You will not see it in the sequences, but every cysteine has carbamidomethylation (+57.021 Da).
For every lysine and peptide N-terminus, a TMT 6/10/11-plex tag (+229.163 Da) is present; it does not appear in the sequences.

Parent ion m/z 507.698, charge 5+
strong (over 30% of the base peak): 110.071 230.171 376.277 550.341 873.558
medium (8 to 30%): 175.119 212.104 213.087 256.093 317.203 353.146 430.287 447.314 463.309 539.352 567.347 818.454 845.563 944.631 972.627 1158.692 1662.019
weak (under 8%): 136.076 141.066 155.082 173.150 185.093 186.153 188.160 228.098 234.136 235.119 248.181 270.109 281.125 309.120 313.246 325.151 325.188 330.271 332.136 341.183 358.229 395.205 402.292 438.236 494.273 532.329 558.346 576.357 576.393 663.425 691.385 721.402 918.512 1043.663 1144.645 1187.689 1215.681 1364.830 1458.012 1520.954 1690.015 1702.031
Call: QGTKVADSSKGPDEAK
Chance of being right: 99%
Formula: C98[13C]16H192N24[15N]4O35
Cleavages seen: 10 of 15
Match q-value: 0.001
From protein: Heterogeneous nuclear ribonucleoprotein Q (SYNCRIP, O60506)
Taxon: Homo sapiens
Order taken from the database: G2-K4, S8-K10, G11-P12
Ions assigned:
m/z 230.171: cleaved tag
m/z 270.109: int(GPD)
m/z 358.229: b1
m/z 376.277: y1
m/z 430.287: y2-17
m/z 447.314: y2
m/z 532.329: int(SSK)
m/z 558.346: y3-18
m/z 576.357: y3
m/z 691.385: y4
m/z 845.563: a4
m/z 873.558: b4
m/z 944.631: a5
m/z 972.627: b5
m/z 1043.663: b6
m/z 1158.692: b7
m/z 1662.019: a10
m/z 1690.015: b10

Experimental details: The biological source of the sample is Homo sapiens. Recorded for this sample: strain: iPSC line with NKX2-1 GFP and SFTPC tdTomato reporters; material: iPSC-derived alveolar epithelial type 2 cells; genotype: doxycycline-inducible KRAS G12D in AAVS1; extract: whole proteome; tmt mix: doxycycline vs vehicle. The protein sample was treated with trypsin for digestion. The data come from Q Exactive HF-X. Multiply charged fragments may be listed at their singly charged m/z, since the data were charge-deconvoluted.